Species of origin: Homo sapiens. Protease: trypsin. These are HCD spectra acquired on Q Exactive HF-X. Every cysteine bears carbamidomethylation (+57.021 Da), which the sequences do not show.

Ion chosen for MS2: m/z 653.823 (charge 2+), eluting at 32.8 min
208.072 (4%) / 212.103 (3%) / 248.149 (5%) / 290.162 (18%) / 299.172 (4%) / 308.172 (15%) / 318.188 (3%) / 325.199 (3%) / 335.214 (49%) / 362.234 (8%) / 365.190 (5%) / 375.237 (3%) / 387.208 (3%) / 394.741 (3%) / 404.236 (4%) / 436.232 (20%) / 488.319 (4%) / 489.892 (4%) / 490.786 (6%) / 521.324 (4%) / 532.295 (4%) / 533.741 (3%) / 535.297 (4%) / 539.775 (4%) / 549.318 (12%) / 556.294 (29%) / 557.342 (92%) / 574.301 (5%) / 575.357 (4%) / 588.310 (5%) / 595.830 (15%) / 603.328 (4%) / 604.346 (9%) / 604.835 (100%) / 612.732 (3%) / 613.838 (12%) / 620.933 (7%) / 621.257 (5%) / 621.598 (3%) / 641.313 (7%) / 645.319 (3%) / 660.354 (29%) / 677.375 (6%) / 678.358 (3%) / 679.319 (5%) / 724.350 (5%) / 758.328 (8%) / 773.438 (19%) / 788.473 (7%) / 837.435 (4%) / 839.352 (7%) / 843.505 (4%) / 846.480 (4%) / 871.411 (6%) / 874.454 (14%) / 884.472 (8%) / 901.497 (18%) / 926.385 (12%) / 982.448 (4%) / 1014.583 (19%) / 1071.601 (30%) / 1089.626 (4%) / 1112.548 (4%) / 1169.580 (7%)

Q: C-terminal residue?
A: That is arginine (R).

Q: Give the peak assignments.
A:
290.162: b3-H2O
299.172: internal GLQ
308.172: b3
318.188: y3-NH3
335.214: y3
404.236: y4-H3PO4
436.232: b4
521.324: a5
549.318: b5
603.328: y6-H3PO4
604.835: prec-H3PO4++
660.354: b7-NH3
677.375: b7
758.328: y7
773.438: y8-H3PO4
871.411: y8
874.454: b9-H3PO4
901.497: y9-H3PO4
982.448: y9-NH3
1014.583: y10-H3PO4
1071.601: y11-H3PO4
1112.548: y10
1169.580: y11

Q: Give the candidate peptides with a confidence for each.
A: HGLQLGAQS(ph)PGR(+6) [0.99]

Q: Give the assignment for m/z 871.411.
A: That peak, m/z 871.411, is y8: the last 8 residues (LGAQSPGR), charge 1+.

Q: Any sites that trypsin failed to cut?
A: Missed sites: 0.

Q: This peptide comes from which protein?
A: Zinc finger protein 687 (ZNF687, Q8N1G0), residues 1049 to 1060.

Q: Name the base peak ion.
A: What appears at m/z 604.835 is prec-H3PO4++, namely the whole peptide after loss of phosphoric acid.